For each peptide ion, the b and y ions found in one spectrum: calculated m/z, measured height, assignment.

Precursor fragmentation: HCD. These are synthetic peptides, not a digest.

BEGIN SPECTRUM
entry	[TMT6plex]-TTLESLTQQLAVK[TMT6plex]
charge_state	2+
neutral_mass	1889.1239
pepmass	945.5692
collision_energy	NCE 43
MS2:
331.218:46% b1
376.276:100% y1
432.266:59% b2
475.344:47% y2
545.350:34% b3
546.381:46% y3
659.465:19% y4
673.398:3% y10^2
674.392:65% b4
761.424:55% b5
787.524:9% y5
874.508:25% b6
915.582:6% y6
975.556:17% b7
1016.630:8% y7
1103.615:11% b8
1129.714:2% y8
1216.746:4% y9
1231.673:14% b9
1344.757:7% b10
1345.789:5% y10
1415.794:4% b11
1514.863:1% b12
END SPECTRUM

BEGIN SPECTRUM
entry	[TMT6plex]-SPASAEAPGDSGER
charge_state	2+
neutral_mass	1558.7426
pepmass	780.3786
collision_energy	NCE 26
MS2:
175.119:15% y1
304.162:2% y2
317.202:56% b1
448.215:100% y4
485.292:5% b3
572.324:5% b4
622.281:12% y13^2
643.361:6% b5
717.316:15% y7
772.404:31% b6
788.353:27% y8
843.441:30% b7
917.396:5% y9
988.433:5% y10
1075.465:5% y11
1112.542:74% b10
1146.502:2% y12
1243.555:54% y13
1385.638:8% b13
END SPECTRUM

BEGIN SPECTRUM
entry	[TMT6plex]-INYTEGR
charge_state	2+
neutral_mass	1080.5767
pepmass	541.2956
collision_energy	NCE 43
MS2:
175.119:41% y1
232.140:100% y2
343.254:35% b1
457.297:71% b2
462.231:10% y4
620.361:44% b3
625.294:13% y5
721.408:24% b4
739.337:36% y6
850.451:20% b5
END SPECTRUM